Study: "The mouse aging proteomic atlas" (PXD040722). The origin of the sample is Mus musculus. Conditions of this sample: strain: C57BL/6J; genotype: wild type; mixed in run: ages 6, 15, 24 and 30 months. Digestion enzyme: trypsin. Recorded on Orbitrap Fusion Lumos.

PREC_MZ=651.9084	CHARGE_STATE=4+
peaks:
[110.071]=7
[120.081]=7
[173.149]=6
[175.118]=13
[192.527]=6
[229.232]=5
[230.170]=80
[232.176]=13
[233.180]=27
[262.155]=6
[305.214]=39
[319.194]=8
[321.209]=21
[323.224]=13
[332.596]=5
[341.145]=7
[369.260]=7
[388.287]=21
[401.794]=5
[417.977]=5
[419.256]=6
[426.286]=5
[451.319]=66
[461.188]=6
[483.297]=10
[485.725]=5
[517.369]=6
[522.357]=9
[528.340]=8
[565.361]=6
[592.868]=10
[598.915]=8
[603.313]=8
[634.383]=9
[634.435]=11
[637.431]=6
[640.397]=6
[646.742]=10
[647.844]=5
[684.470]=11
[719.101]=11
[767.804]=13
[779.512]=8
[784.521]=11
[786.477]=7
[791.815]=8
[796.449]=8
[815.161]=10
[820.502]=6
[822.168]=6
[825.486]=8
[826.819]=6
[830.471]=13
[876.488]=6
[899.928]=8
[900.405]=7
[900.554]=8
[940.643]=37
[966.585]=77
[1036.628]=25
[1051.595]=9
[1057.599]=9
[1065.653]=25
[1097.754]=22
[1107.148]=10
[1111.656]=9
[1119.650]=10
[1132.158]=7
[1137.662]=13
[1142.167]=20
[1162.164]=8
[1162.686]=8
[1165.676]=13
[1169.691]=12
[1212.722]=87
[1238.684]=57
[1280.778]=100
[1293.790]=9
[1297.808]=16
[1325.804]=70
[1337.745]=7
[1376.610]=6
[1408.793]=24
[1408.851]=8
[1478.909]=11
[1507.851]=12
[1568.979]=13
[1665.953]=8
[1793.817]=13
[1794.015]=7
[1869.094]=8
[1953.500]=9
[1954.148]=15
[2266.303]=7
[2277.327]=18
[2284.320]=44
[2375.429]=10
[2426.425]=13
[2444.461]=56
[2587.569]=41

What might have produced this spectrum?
{"[+304.2071]-K[+304.2071]SPDSDVAVTLK[+304.2071]K[+304.2071]": "99%"}

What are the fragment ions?
* 305.21 = tag ion
* 369.26 = b1++
* 451.32 = y1
* 598.92 = y5++
* 634.44 = y6++
* 796.45 = b10-NH3++
* 1036.63 = b4
* 1097.75 = y4
* 1238.68 = b6
* 1337.75 = b7
* 1408.79 = b8
* 1507.85 = b9
* 1568.98 = y9

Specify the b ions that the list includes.
b1, b4, b6, b7, b8 and b9.